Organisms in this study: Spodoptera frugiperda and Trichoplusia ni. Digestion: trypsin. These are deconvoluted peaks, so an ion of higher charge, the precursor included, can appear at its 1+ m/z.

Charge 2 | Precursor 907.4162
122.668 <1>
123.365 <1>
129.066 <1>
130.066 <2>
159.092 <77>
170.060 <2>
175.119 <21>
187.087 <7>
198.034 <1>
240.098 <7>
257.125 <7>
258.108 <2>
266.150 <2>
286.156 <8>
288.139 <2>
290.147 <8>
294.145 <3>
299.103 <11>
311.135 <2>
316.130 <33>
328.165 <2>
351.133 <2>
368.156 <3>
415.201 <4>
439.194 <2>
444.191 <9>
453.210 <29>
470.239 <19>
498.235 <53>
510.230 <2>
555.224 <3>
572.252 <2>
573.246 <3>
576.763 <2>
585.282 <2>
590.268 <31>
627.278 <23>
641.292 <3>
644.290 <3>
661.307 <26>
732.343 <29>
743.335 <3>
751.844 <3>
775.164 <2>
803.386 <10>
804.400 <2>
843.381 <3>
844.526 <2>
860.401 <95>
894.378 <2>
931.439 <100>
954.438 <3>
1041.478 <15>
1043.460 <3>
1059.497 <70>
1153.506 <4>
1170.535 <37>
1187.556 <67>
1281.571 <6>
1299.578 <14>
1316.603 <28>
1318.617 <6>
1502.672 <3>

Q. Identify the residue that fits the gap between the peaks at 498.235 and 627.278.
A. The distance between the peaks is 129.043, which fits the residue mass of glutamate (E), 129.043.

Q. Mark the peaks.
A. 175.12 (y1 +R), 290.15 (y2 +D), 453.21 (y3 +Y), 590.27 (y4 +H), 661.31 (y5 +A), 732.34 (y6 +A), 803.39 (y7 +A), 860.40 (y8 +G), 931.44 (y9 +A), 1059.50 (y10 +Q), 1187.56 (y11 +Q), 1316.60 (y12 +E), 1502.67 (y13 +W), 751.84 (y13++), 498.24 (b4), 627.28 (b5 +E), 954.44 (b8 +QQA), 573.25 (y4-NH3), 843.38 (y8-NH3), 1041.48 (y10-H2O), 1170.54 (y11-NH3), 585.28 (y11-H2O++), 1299.58 (y12-NH3), 743.34 (y13-NH3++), 294.15 (b3-H2O), 470.24 (a4), 129.07 (internal AG), 240.10 (internal EQ-H2O), 257.13 (internal QQ), 258.11 (internal EQ), 286.16 (internal VW), 316.13 (internal WE), 328.17 (internal QQA), 415.20 (internal VWE), 444.19 (internal WEQ), 159.09 (W immonium)

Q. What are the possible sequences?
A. [-17.0265]-QTVWEQQAGAAAHYDR
Certainty: 99%

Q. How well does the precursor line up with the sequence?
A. -0.1 ppm, based on a calculated m/z of 907.4163.

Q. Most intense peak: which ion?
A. At m/z 931.439: y9, corresponding to the last 9 residues (AGAAAHYDR), charge 1+.

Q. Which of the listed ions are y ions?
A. y1, y2, y3, y4, y5, y6, y7, y8, y9, y10, y11, y12 and y13.